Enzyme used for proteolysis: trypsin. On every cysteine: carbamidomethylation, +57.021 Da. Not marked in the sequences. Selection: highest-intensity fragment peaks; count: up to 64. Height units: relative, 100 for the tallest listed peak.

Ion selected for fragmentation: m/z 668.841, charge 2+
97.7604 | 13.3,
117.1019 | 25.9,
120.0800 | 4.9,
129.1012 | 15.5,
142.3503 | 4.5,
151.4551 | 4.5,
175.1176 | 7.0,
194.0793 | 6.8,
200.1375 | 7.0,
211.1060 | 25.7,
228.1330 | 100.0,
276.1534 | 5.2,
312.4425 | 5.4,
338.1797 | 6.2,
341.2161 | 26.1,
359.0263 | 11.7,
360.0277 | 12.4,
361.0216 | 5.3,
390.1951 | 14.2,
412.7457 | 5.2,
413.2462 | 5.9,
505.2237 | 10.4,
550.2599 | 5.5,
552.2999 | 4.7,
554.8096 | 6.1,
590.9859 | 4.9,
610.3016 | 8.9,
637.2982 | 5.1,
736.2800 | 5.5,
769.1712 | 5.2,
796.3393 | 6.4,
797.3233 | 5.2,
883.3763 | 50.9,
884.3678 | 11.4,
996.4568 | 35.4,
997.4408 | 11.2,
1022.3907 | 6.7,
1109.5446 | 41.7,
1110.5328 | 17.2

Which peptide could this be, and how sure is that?
VQLLSQYDNEK
Confidence: almost certain
Runners-up: nothing close

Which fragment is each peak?
mz,ion
129.1012,y1-H2O
200.1375,a2
211.1060,b2-NH3
228.1330,b2
276.1534,y2
341.2161,b3
390.1951,y3
505.2237,y4
610.3016,y10-H2O 2+
796.3393,y6
883.3763,y7
996.4568,y8
1109.5446,y9

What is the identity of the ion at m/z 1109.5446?
The peak at m/z 1109.5446 comes from y9, that is, the last 9 residues (LLSQYDNEK), charge 1+.